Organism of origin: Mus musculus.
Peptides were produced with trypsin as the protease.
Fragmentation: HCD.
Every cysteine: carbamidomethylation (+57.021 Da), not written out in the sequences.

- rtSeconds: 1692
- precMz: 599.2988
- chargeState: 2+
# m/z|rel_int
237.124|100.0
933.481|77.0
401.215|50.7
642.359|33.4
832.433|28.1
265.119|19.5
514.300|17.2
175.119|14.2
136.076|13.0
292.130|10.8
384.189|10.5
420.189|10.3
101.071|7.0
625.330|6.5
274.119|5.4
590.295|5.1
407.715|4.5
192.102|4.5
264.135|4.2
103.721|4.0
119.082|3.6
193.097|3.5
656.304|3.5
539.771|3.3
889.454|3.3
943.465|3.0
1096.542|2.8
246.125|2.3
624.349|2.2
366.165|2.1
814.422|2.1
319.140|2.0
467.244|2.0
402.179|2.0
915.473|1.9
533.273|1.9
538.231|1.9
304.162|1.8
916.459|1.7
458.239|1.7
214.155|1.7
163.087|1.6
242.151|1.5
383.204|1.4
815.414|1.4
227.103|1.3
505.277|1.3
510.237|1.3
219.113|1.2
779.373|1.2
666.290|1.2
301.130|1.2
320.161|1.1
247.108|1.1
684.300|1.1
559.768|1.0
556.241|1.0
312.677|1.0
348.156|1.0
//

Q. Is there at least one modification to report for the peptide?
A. Yes. On the peptide: oxidation to kynurenine on W4.

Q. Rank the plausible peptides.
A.
* TYTW(+3.99)QIPER [0.90]

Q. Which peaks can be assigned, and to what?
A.
101.071	imm Q
136.076	imm Y
175.119	y1
214.155	int. QI-CO
227.103	int. PE
237.124	a2
242.151	int. QI
247.108	b2-H2O
264.135	int. TW(+3.99)-CO
265.119	b2
274.119	int. TW(+3.99)-H2O
292.130	int. TW(+3.99)
304.162	y2
312.677	y5-H2O^2
319.140	int. W(+3.99)Q
348.156	b3-H2O
366.165	b3
383.204	y3-H2O
384.189	y3-NH3
401.215	y3
402.179	int. TW(+3.99)Q-H2O
407.715	y6-H2O^2
420.189	int. TW(+3.99)Q
458.239	y7-H2O^2
467.244	y7^2
514.300	y4
533.273	int. TW(+3.99)QI
538.231	b4-H2O
539.771	y8-H2O^2
556.241	b4
590.295	prec-H2O^2
624.349	y5-H2O
625.330	y5-NH3
642.359	y5
656.304	a5
666.290	b5-H2O
684.300	b5
779.373	b6-H2O
814.422	y6-H2O
815.414	y6-NH3
832.433	y6
915.473	y7-H2O
916.459	y7-NH3
933.481	y7
1096.542	y8

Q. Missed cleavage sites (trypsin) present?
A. None were missed.

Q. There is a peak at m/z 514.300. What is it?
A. The annotation at m/z 514.300 is y4, which stands for the last 4 residues (IPER), charge 1+.

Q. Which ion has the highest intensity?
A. The peak at m/z 237.124 comes from a2, that is, the first 2 residues (TY), charge 1+, minus CO.

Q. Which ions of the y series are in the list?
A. y1, y2, y3, y4, y5, y6, y7 and y8.